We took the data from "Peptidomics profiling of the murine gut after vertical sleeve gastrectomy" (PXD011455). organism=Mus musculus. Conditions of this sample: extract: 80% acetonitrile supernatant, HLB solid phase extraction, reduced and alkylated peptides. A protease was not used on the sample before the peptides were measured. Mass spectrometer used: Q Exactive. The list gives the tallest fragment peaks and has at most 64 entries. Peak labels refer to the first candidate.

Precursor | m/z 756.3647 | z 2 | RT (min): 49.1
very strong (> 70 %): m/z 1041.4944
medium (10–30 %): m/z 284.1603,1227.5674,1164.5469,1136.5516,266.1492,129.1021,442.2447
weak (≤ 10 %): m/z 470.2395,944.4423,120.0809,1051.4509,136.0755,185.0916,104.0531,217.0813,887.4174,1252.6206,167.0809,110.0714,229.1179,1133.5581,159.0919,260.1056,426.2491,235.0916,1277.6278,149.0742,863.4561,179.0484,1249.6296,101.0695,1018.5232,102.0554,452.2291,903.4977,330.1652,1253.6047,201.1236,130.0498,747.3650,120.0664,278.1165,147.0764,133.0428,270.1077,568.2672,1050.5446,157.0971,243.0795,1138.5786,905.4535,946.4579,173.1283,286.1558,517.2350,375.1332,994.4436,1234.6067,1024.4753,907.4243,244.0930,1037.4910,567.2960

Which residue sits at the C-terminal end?
The residue is threonine (T).

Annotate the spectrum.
[(120.0664, "y1 +T"), (235.0916, "y2 +D"), (903.4977, "y9"), (1050.5446, "y10 +F"), (1252.6206, "y12 +DS"), (260.1056, "b2 +MQ"), (375.1332, "b3 +D"), (907.4243, "b8"), (994.4436, "b9 +S"), (1051.4509, "b10 +G"), (1164.5469, "b11 +I"), (1277.6278, "b12 +I"), (102.0554, "y1-H2O"), (217.0813, "y2-H2O"), (330.1652, "y3-H2O"), (1234.6067, "y12-H2O"), (243.0795, "b2-NH3"), (517.2350, "b10-H2O++"), (1136.5516, "a11"), (1249.6296, "a12"), (747.3650, "parent-H2O++"), (101.0695, "Imm-Q"), (104.0531, "Imm-M"), (120.0809, "Imm-F")]

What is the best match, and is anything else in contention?
1. MQDSFARASGIIDT | high, 99%

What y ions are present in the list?
y1, y2, y9, y10 and y12.

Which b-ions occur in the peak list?
b2, b3, b8, b9, b10, b11 and b12.

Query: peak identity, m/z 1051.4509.
The ion b10 accounts for m/z 1051.4509: the first 10 residues (MQDSFARASG), charge 1+.

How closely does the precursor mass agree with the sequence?
The mass error is +4.1 ppm, as the calculated m/z is 756.3616.